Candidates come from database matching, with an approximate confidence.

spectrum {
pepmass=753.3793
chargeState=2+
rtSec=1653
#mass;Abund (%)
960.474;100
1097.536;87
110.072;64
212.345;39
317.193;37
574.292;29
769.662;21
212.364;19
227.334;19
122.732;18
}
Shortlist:
* ATVHHSLADAADAAR, 0.90
Precursor error: +3.8 ppm
Matched intensity: 73%
Bonds covered: 4 of 14
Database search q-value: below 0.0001
Fragment matches:
317.193: y3
574.292: y6
960.474: y10
1097.536: y11
110.072: immonium H

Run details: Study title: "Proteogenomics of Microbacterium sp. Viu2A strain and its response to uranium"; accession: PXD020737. Sampled organism(s): Microbacterium sp. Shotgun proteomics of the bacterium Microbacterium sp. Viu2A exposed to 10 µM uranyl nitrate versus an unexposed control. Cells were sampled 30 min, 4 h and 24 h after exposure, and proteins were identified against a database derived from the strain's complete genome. Conditions of this sample: strain: Viu2A. The proteins had been digested by trypsin. Instrument used: Q Exactive HF.